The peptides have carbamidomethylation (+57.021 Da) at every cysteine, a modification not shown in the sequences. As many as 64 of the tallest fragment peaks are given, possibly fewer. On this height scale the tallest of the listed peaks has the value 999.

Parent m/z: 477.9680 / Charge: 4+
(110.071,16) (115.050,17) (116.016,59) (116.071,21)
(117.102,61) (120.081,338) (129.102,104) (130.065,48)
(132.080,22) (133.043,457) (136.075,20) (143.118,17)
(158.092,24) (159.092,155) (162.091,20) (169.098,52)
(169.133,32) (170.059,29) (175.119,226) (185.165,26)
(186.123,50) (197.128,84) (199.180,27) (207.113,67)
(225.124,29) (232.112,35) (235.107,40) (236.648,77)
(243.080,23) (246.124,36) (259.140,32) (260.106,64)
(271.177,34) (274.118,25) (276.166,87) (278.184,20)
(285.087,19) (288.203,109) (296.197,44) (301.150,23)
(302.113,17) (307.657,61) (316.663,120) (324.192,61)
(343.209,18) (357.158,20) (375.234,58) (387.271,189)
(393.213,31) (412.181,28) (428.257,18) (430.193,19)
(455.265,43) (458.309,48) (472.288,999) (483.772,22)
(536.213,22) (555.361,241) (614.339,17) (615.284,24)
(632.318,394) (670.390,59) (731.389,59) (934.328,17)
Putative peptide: FSWDNCDEGKDPAVIR (firm, 99%)
Intensity explained: 40%; Backbone bonds with an ion: 9 of 15; Organism: Homo sapiens; Cleavage: one end was not made by the enzyme; Residues whose order the peaks leave open: F1-S2, W3-D4, N5-E8, G9-K10
Annotation:
120.08 F immonium
133.04 C(cam) immonium
158.09 y1-NH3
159.09 W immonium
175.12 y1
207.11 a2
235.11 b2
271.18 y2-NH3
278.18 y5++
288.20 y2
301.15 GKD internal
387.27 y3
428.26 y8++
430.19 DEGK internal
458.31 y4
483.77 y9-H2O++
536.21 b4
555.36 y5
670.39 y6

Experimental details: Organism: Homo sapiens. Sample conditions: material: urine; method: Orbitrap Exploris 480, FAIMS 3 compensation voltages, 180 min gradient. Digestion enzyme: trypsin. Fragmentation: HCD.